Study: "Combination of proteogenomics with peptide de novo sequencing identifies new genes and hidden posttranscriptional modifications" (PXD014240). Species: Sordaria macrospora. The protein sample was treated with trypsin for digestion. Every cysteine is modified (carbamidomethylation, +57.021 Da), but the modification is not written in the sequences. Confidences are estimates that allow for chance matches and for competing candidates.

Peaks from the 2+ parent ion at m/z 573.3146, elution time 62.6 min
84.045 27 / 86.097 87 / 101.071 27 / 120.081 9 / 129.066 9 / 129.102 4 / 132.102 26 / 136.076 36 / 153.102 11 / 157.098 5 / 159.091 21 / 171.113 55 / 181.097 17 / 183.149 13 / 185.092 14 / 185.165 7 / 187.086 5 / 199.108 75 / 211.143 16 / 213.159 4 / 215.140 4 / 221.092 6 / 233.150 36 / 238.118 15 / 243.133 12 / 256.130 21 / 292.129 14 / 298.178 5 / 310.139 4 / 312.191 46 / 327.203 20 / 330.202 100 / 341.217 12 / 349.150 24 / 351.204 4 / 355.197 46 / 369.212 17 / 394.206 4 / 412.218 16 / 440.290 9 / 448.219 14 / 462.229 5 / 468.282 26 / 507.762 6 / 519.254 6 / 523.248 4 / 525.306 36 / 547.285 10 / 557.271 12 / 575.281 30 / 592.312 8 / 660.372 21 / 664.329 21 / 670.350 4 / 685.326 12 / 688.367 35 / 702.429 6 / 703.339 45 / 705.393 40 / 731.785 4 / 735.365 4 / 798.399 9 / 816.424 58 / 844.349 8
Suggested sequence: IPSAVGYQPTL, probability 99%
Modified residues: none; Molecular formula: C53H84N12O16; Precursor mass error: +1.6 ppm; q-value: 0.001; Protein match: ATP synthase subunit beta (SMACR_04164, A0A8S8ZKG8); Cleavage: one end was not made by the enzyme
Peaks accounted for: y1+ (132.102); y2+ (233.150); y3+ (330.202); b2+ (211.143); b3+ (298.178); b4+ (369.212); b5+ (468.282); b6+ (525.306); b7+ (688.367); b8+ (816.424); y2-H2O+ (215.140); y3-H2O+ (312.191); b4-H2O+ (351.204); b7-H2O+ (670.350); a2+ (183.149); a4+ (341.217); a5+ (440.290); a7+ (660.372); int VG-CO (129.102); int VG (157.098); int AV (171.113); int PT-H2O (181.097); int PS (185.092); int PT (199.108); int GY (221.092); int PSA-H2O (238.118); int PSA (256.130); int YQ (292.129); int GYQ (349.150); int PSAV (355.197); int PSAVG (412.218); int VGYQ (448.219); int PSAVGY (575.281); Q-NH3 immonium (84.045); L/I immonium (86.097); Q immonium (101.071); Y immonium (136.076)